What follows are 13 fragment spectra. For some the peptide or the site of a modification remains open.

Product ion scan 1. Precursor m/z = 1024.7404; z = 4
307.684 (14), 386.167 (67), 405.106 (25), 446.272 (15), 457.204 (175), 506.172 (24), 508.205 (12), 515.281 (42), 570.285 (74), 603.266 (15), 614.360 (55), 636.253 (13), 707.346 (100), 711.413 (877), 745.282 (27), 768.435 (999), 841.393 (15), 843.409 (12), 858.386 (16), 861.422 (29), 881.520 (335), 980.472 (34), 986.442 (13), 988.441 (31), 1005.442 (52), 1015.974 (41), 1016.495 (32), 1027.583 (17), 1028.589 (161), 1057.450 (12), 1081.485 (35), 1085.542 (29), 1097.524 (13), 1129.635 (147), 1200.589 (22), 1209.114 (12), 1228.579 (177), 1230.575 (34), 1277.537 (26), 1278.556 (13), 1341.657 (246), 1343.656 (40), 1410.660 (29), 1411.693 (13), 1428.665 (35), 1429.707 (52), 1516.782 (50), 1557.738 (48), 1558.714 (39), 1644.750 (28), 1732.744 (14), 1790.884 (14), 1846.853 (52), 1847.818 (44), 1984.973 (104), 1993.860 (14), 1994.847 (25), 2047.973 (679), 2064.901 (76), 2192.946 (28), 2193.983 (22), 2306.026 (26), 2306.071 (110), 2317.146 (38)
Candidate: [+27.9949]-TGAQAIHPGYGFLSESSDFAQLC[+57.0215]EDSGLTFIGPPASAIR, probability 70% / T[+27.9949]GAQAIHPGYGFLSESSDFAQLC[+57.0215]EDSGLTFIGPPASAIR, probability 10%
Same sequence; the site is what is uncertain.
Neutral mass: 4094.932 Da
Ions assigned, assuming the first: 307.68 -> y6^2+, 386.17 -> b4, 405.11 -> int C[+57.0215]ED, 446.27 -> y4, 457.20 -> b5, 570.29 -> b6, 614.36 -> y6, 707.35 -> b7, 711.41 -> y7, 768.44 -> y8, 843.41 -> b9-18, 861.42 -> b9, 881.52 -> y9, 988.44 -> b19-18^2+, 1028.59 -> y10, 1129.64 -> y11, 1228.58 -> b12, 1341.66 -> b13, 1557.74 -> b15, 1644.75 -> b16, 1790.88 -> y17, 2306.07 -> b22

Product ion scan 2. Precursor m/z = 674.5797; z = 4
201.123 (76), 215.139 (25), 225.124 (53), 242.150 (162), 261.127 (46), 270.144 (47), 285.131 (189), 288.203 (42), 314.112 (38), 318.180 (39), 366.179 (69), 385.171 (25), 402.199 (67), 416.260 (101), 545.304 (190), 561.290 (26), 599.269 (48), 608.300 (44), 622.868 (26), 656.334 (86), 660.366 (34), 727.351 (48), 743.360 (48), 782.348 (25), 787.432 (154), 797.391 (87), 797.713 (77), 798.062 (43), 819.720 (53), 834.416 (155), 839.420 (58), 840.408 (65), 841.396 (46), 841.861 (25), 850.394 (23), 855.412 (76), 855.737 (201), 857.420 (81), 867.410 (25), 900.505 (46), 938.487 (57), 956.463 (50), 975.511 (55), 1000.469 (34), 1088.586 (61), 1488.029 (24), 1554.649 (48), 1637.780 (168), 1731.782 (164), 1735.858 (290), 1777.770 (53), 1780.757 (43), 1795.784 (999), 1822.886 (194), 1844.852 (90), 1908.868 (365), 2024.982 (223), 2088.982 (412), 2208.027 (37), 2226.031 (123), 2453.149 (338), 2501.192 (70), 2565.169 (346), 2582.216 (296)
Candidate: IQVEHPVTEM[+15.9949]IYSVDLIEEQIR, carrying a calcium ion in place of two protons (+37.947 Da) at an undetermined site, probability 40%
Neutral mass: 2694.290 Da
Ions assigned: 201.12 -> int VT, 225.12 -> b2-17, 242.15 -> b2, 261.13 -> int M[+15.9949]I, 288.20 -> y2, 366.18 -> int VEH, 416.26 -> y3, 545.30 -> y4, 656.33 -> y5-18, 782.35 -> b13-18^2+, 787.43 -> y6, 1731.78 -> b15-64, 1777.77 -> b15-18, 1795.78 -> b15, 1908.87 -> b16, 2024.98 -> y17-64, 2088.98 -> y17, 2208.03 -> y18-18, 2226.03 -> y18, 2565.17 -> y21-17, 2582.22 -> y21

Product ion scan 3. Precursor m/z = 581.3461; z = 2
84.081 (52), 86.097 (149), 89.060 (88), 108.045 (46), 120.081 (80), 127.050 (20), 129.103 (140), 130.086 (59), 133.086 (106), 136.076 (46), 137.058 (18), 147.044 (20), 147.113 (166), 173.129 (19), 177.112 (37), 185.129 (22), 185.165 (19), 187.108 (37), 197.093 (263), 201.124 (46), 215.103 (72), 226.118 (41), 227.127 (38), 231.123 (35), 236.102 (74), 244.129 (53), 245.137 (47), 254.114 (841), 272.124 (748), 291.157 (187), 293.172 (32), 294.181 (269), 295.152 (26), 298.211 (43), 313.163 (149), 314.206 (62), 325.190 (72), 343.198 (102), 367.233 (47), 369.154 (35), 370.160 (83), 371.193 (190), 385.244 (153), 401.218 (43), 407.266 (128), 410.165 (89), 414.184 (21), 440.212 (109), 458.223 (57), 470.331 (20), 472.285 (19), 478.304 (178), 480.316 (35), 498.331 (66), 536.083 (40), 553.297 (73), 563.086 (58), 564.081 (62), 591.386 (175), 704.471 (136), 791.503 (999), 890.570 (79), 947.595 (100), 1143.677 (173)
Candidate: [+27.9949]-VSGVSLLALFK, probability 90%
Calculated mass: 1160.6805 Da
Neutral mass: 1160.678 Da
Stretches of unproven order: V1-S2
Ions assigned: 84.08 -> K-17 immonium, 86.10 -> L/I immonium, 120.08 -> F immonium, 129.10 -> y1-18, 130.09 -> y1-17, 147.11 -> y1, 173.13 -> int SL-28, 185.13 -> int LA, 187.11 -> a2, 197.09 -> b2-18, 201.12 -> int SL, 215.10 -> b2, 244.13 -> a3, 254.11 -> b3-18, 272.12 -> b3, 294.18 -> y2, 298.21 -> int LLA, 314.21 -> int SLL, 343.20 -> a4, 371.19 -> b4, 385.24 -> int SLLA, 407.27 -> y3, 440.21 -> b5-18, 458.22 -> b5, 478.30 -> y4, 553.30 -> b6-18, 591.39 -> y5, 704.47 -> y6, 791.50 -> y7, 890.57 -> y8, 947.60 -> y9

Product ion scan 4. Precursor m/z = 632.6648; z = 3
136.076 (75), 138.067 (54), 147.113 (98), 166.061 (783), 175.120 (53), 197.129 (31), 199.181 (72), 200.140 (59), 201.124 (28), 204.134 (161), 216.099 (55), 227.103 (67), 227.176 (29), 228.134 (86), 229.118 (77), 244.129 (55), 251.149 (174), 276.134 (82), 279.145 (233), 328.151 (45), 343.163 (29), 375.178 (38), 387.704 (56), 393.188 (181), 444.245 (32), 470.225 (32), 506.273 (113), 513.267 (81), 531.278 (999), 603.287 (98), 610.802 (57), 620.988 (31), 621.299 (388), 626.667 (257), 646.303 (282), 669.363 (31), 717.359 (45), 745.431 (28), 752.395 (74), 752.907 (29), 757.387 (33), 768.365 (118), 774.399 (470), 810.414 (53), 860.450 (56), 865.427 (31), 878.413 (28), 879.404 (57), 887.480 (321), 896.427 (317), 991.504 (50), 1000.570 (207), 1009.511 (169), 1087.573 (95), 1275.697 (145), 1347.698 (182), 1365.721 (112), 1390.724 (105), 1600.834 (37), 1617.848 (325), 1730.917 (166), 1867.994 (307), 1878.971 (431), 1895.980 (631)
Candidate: [+27.9949]-HLNLDFQLIKDPETGK, probability 80%
Neutral mass: 1894.973 Da
Ions assigned: 138.07 -> a1, 147.11 -> y1, 166.06 -> b1, 199.18 -> int LI-28, 200.14 -> int LN-28, 201.12 -> int LD-28, 204.13 -> y2, 227.10 -> int PE, 227.18 -> int LI, 228.13 -> int LN, 229.12 -> int LD, 244.13 -> int KD, 251.15 -> a2, 276.13 -> int FQ, 279.15 -> b2, 328.15 -> int PET, 343.16 -> int NLD, 375.18 -> b3-18, 387.70 -> y7^2+, 393.19 -> b3, 444.25 -> y8^2+, 470.23 -> int KDPE, 506.27 -> b4, 513.27 -> y5-18, 531.28 -> y5, 603.29 -> b5-18, 621.30 -> b5, 626.67 -> parent-18^3+, 646.30 -> y6, 768.37 -> b6, 774.40 -> y7, 878.41 -> b7-18, 879.40 -> b7-17, 887.48 -> y8, 896.43 -> b7, 991.50 -> b8-18, 1000.57 -> y9, 1009.51 -> b8, 1275.70 -> y11, 1347.70 -> b11-18, 1365.72 -> b11, 1390.72 -> y12, 1600.83 -> y14-17, 1617.85 -> y14, 1730.92 -> y15, 1895.98 -> parent

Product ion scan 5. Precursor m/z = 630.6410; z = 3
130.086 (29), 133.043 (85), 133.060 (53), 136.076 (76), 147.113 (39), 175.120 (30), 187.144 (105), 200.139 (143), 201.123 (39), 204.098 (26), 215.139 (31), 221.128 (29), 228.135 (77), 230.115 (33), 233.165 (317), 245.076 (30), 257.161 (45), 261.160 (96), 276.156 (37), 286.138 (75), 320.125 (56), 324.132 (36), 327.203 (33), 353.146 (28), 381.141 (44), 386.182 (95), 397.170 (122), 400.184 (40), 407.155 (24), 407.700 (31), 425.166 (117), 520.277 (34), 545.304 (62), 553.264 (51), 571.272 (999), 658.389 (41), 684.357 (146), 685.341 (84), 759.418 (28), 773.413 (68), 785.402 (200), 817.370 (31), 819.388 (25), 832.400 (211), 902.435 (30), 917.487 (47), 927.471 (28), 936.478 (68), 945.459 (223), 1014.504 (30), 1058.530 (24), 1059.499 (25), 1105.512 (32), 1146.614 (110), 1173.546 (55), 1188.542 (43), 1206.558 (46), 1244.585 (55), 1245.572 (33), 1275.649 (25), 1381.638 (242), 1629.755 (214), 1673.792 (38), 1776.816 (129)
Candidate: LFTFHADIC[+57.0215]TLPD[-18.0106]TEK, probability 75% / LFTFHADIC[+57.0215]TLPDT[-18.0106]EK, probability 10%
Same sequence; the site is what is uncertain.
Neutral mass: 1888.901 Da
Ions assigned, assuming the first: 130.09 -> y1-17, 133.04 -> C(cam) immonium, 147.11 -> y1, 187.14 -> int TL-28, 215.14 -> int TL, 233.17 -> a2, 261.16 -> b2, 276.16 -> y2, 286.14 -> y5^2+, 324.13 -> int HAD, 386.18 -> int TFH, 407.70 -> b7-18^2+, 425.17 -> int PD[-18.0106]TE, 553.26 -> b9^2+, 571.27 -> y5, 684.36 -> y6, 785.40 -> y7, 832.40 -> b7, 927.47 -> b8-18, 945.46 -> parent^2+, 1058.53 -> y9, 1105.51 -> b9, 1173.55 -> y10, 1188.54 -> b10-18, 1206.56 -> b10, 1244.59 -> y11, 1381.64 -> y12, 1629.76 -> y14, 1776.82 -> y15

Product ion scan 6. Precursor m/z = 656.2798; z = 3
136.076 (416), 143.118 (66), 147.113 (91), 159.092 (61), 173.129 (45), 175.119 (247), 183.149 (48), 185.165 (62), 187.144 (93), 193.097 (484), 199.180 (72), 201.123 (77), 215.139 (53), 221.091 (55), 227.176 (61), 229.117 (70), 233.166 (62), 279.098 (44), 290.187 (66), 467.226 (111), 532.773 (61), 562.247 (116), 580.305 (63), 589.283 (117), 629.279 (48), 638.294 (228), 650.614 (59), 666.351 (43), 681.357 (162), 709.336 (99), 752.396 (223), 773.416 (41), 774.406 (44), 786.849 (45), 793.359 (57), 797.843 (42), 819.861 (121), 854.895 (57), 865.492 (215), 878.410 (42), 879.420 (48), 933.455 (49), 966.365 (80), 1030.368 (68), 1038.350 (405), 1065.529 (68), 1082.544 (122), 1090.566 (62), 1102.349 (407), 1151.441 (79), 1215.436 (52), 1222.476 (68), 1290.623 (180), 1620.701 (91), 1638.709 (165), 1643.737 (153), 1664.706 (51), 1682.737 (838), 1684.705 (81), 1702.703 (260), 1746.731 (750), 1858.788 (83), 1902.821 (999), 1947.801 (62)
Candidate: GYPGYM[+15.9949]YTDLATIYER plus a potassium ion in place of a proton (+37.956 Da), site not determined, probability 35% / GYP[+15.9949]GYMYTDLATIYER plus a potassium ion in place of a proton (+37.956 Da), site not determined, probability 5%
Same sequence; the site is what is uncertain.
Neutral mass: 1965.818 Da
Ions assigned, assuming the first: 136.08 -> Y immonium, 175.12 -> y1, 193.10 -> a2, 221.09 -> b2, 467.23 -> y3, 580.31 -> y4, 650.61 -> parent-17^3+, 681.36 -> y5, 752.40 -> y6, 865.49 -> y7, 1102.35 -> b9, 1151.44 -> b10-64, 1215.44 -> b10, 1222.48 -> b11-64, 1682.74 -> y14-64, 1746.73 -> y14

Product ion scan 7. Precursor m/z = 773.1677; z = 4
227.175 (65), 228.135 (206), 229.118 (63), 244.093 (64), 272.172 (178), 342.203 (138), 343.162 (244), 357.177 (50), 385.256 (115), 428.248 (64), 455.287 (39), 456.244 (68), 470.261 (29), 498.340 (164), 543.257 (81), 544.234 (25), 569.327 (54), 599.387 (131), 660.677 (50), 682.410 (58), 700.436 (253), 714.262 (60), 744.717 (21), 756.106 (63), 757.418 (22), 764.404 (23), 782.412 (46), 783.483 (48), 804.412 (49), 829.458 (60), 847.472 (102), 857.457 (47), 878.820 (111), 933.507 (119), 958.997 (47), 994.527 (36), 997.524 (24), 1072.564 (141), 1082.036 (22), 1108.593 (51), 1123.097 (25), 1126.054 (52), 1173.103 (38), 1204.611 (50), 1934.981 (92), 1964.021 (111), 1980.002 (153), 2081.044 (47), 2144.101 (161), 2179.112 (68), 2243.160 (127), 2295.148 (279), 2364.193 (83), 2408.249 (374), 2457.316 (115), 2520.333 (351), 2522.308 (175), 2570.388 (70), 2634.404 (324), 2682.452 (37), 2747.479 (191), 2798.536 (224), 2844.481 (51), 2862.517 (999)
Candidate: VQDLLLLDVTPLSLGLETAGGVM[+15.9949]TTLIPR with a calcium ion in place of two protons (+37.947 Da); the site is not settled, probability 90%
Neutral mass: 3088.642 Da
Ions assigned: 227.18 -> int LL, 228.14 -> b2, 229.12 -> int DL, 244.09 -> int QD, 272.17 -> y2, 342.20 -> y6-17^2+, 343.16 -> b3, 357.18 -> int QDL, 385.26 -> y3, 428.25 -> a4, 455.29 -> int DLLL, 456.24 -> b4, 470.26 -> int QDLL, 498.34 -> y4, 569.33 -> b5, 599.39 -> y5, 682.41 -> b6, 700.44 -> y6, 829.46 -> y7-18, 847.47 -> y7, 1082.04 -> y21-17^2+, 1204.61 -> y23^2+, 1980.00 -> y19, 2081.04 -> y20, 2144.10 -> b21, 2243.16 -> b22, 2295.15 -> y22, 2408.25 -> y23, 2457.32 -> y24-64, 2634.40 -> y25, 2747.48 -> y26, 2844.48 -> y27-18, 2862.52 -> y27

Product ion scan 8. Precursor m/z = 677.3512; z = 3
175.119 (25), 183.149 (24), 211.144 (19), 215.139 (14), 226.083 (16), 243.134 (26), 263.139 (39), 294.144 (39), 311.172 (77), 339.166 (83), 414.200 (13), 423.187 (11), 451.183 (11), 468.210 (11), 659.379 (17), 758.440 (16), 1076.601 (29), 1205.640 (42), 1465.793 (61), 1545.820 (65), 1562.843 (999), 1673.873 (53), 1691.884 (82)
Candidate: QN[-17.0265]LEPLFEQYINNLRR, probability 25% / Q[-17.0265]NLEPLFEQYINNLRR, probability 15%
Same sequence; the site is what is uncertain.
Neutral mass: 2029.032 Da
Ions assigned, assuming the first: 175.12 -> y1, 183.15 -> int PL-28, 211.14 -> int PL, 215.14 -> int LE-28, 226.08 -> b2, 243.13 -> int LE, 311.17 -> a3, 339.17 -> b3, 451.18 -> b4-17, 468.21 -> b4, 1076.60 -> y8, 1205.64 -> y9, 1465.79 -> y11, 1545.82 -> y12-17, 1562.84 -> y12, 1673.87 -> y13-18, 1691.88 -> y13

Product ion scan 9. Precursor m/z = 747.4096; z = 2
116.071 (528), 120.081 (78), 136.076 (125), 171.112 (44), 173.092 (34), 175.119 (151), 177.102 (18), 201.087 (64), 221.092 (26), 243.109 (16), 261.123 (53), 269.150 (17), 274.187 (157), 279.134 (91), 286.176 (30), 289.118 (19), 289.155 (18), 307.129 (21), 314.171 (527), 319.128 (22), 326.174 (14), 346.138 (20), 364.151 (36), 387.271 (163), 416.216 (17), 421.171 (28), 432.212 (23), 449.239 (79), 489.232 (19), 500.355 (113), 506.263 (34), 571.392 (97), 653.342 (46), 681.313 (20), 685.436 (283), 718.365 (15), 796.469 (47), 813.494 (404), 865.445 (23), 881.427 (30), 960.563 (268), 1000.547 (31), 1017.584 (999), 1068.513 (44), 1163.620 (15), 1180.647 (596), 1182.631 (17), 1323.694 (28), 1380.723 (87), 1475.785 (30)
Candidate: LGE[+14.0157]YGFQNALIVR, probability 90%
Calculated mass: 1492.8038 Da
Neutral mass: 1492.805 Da
Stretches of unproven order: none
Ions assigned: 120.08 -> F immonium, 136.08 -> Y immonium, 171.11 -> b2, 173.09 -> int GE[+14.0157]-28, 175.12 -> y1, 201.09 -> int GE[+14.0157], 221.09 -> int YG, 243.11 -> int QN, 274.19 -> y2, 279.13 -> int E[+14.0157]Y-28, 286.18 -> a3, 289.12 -> int E[+14.0157]Y-18, 307.13 -> int E[+14.0157]Y, 314.17 -> b3, 346.14 -> int GE[+14.0157]Y-18, 364.15 -> int GE[+14.0157]Y, 387.27 -> y3, 421.17 -> int GE[+14.0157]YG, 500.36 -> y4, 571.39 -> y5, 685.44 -> y6, 796.47 -> y7-17, 813.49 -> y7, 960.56 -> y8, 1017.58 -> y9, 1163.62 -> y10-17, 1180.65 -> y10, 1323.69 -> y11, 1380.72 -> y12

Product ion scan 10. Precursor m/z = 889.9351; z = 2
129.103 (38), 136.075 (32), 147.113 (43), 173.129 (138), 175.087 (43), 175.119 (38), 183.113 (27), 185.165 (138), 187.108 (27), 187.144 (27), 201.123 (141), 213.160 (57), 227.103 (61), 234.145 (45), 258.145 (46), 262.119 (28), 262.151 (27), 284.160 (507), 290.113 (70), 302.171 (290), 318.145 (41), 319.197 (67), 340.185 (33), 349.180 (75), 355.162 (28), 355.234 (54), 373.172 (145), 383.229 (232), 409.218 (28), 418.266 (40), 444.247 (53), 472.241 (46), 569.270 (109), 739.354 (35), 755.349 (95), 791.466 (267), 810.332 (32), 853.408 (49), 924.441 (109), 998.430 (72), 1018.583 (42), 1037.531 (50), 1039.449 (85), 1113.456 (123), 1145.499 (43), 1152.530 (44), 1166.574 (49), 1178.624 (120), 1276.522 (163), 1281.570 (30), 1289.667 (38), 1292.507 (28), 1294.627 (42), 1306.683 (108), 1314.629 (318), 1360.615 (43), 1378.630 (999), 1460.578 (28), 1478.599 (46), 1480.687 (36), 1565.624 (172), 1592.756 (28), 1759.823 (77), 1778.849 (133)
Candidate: SLTVPELTQQM[+15.9949]WDSK, probability 70%
Neutral mass: 1777.856 Da
Ions assigned: 129.10 -> y1-18, 147.11 -> y1, 173.13 -> a2, 183.11 -> b2-18, 201.12 -> b2, 227.10 -> int PE, 234.15 -> y2, 284.16 -> b3-18, 302.17 -> b3, 340.19 -> int PEL, 383.23 -> b4-18, 472.24 -> int ELTQ, 739.35 -> y12^2+, 1039.45 -> y8, 1152.53 -> y9, 1281.57 -> y10, 1314.63 -> y11-64, 1360.62 -> y11-18, 1378.63 -> y11

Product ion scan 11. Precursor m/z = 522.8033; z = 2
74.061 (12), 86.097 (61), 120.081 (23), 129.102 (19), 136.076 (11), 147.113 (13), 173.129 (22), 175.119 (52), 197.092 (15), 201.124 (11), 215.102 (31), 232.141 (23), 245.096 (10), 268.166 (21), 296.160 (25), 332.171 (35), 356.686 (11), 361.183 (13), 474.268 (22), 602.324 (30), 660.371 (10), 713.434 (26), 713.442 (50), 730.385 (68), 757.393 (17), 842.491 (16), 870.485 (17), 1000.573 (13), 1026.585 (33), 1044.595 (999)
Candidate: [+27.9949]-FRPGTVALR, probability 15% / KIASRQEGR, probability 15%
Another sequence also explains some of the peaks.
Neutral mass: 1043.592 Da
Ions assigned, assuming the first: 74.06 -> T immonium, 86.10 -> L/I immonium, 120.08 -> F immonium, 175.12 -> y1, 332.17 -> b2, 713.43 -> y7, 757.39 -> b7, 842.49 -> a8, 870.49 -> b8, 1044.60 -> parent

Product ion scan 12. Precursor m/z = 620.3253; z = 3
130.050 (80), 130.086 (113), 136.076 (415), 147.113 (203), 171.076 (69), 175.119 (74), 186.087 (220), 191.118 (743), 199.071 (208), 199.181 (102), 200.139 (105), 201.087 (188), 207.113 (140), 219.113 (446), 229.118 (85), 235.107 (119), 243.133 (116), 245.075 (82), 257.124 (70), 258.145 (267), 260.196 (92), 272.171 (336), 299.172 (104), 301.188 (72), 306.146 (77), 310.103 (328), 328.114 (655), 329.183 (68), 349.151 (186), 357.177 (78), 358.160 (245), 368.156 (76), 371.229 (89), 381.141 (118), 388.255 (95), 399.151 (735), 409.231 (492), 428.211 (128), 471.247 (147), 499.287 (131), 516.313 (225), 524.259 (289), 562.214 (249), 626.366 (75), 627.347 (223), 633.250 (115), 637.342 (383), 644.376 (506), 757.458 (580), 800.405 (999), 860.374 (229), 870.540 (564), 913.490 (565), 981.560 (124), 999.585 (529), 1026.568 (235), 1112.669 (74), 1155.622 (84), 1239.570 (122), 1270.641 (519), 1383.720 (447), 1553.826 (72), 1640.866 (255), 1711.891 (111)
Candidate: Q[-17.0265]SEAYANIELLQQQIK, probability 60% / QSEAYAN[-17.0265]IELLQQQIK, probability 5%
Same sequence; the site is what is uncertain.
Neutral mass: 1857.954 Da
Ions assigned, assuming the first: 130.09 -> y1-17, 136.08 -> Y immonium, 147.11 -> y1, 171.08 -> a2, 186.09 -> int AN, 199.07 -> b2, 201.09 -> int EA, 207.11 -> int AY-28, 235.11 -> int AY, 243.13 -> int IE, 257.12 -> int QQ, 260.20 -> y2, 299.17 -> int ANI, 306.15 -> int AYA, 310.10 -> b3-18, 328.11 -> b3, 349.15 -> int YAN, 357.18 -> int NIE, 371.23 -> y3-17, 381.14 -> b4-18, 388.26 -> y3, 399.15 -> b4, 428.21 -> int ANIE, 499.29 -> y4-17, 516.31 -> y4, 562.21 -> b5, 627.35 -> y5-17, 633.25 -> b6, 644.38 -> y5, 757.46 -> y6, 860.37 -> b8, 870.54 -> y7, 999.59 -> y8, 1112.67 -> y9

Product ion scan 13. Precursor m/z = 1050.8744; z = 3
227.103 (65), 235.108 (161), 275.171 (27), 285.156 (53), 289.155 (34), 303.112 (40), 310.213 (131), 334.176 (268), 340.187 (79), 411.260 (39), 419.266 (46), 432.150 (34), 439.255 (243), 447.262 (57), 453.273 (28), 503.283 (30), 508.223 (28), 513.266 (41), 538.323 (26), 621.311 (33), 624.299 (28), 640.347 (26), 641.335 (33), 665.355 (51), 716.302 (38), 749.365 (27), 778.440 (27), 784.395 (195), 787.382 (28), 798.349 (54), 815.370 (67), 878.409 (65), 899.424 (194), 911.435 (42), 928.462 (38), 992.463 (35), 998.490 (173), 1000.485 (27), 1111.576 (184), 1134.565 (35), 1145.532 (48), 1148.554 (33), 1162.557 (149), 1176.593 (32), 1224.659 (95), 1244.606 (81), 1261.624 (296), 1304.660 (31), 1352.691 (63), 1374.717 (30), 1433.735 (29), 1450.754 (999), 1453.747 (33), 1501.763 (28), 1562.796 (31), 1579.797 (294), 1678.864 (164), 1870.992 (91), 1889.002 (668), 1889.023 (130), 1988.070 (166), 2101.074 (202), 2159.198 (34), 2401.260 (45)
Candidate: YAVIC[+71.0371]QENGLVPIVEPEILVDGSHDIEK, probability 40%
Neutral mass: 3149.601 Da
Ions assigned: 235.11 -> b2, 285.16 -> int NGL, 310.21 -> int LVP, 334.18 -> b3, 340.19 -> int PEI, 419.27 -> a4, 439.26 -> int PIVE, 447.26 -> b4, 453.27 -> int PEIL, 621.31 -> b5, 624.30 -> y5-17, 641.34 -> y5, 665.36 -> int PIVEPE, 749.37 -> b6, 878.41 -> b7, 992.46 -> b8, 1134.57 -> a10, 1145.53 -> b10-17, 1162.56 -> b10, 1244.61 -> b11-17, 1261.62 -> b11, 1352.69 -> y24^2+, 1433.74 -> y13-18, 1453.75 -> b13-18, 1562.80 -> y14-18, 2159.20 -> y20

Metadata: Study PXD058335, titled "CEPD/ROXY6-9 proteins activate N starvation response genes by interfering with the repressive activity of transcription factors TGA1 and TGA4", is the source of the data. The sample under study is from Arabidopsis thaliana. Enzyme used for proteolysis: trypsin. Instrument: Q Exactive HF. Multiply charged fragments may be listed at their singly charged m/z, since the data were charge-deconvoluted.